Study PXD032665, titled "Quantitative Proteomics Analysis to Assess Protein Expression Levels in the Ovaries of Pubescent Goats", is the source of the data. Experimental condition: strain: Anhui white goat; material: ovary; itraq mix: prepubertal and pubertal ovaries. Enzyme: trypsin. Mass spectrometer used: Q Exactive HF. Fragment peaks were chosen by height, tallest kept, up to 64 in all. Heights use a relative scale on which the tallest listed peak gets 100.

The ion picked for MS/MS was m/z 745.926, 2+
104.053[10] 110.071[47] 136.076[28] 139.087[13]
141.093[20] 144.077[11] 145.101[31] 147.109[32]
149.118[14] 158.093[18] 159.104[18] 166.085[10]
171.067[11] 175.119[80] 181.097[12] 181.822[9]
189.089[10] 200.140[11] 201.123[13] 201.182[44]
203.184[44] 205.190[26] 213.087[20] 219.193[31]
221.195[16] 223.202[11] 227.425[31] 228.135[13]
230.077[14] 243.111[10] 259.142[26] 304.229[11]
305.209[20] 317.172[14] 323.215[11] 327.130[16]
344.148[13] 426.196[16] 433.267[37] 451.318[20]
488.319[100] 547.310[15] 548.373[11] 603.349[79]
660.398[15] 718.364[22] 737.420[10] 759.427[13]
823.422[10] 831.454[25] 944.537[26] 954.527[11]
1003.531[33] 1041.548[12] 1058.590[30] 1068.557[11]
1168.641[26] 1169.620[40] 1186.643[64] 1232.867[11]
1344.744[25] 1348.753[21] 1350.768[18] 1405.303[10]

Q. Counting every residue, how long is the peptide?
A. 10 residues in total.

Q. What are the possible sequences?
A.
1. [iTRAQ8plex]-QNLLDDLVTR (very strong)

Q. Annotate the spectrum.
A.
ion	m/z
y4	488.319
y1	175.119
y5	603.349
b1	433.267
b6	1003.531
y9	1058.590
y8	944.537
y2-NH3	259.142
y7	831.454
y6	718.364
whole tag	305.209
y1-NH3	158.093
b3	660.398
b2	547.310
y9-NH3	1041.548
prec-NH3 2+	737.420

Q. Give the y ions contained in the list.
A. y1, y4, y5, y6, y7, y8 and y9.

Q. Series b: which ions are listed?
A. b1, b2, b3 and b6.

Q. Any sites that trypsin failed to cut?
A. No.

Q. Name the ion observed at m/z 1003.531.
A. It is b6 at m/z 1003.531: the first 6 residues (QNLLDD), charge 1+.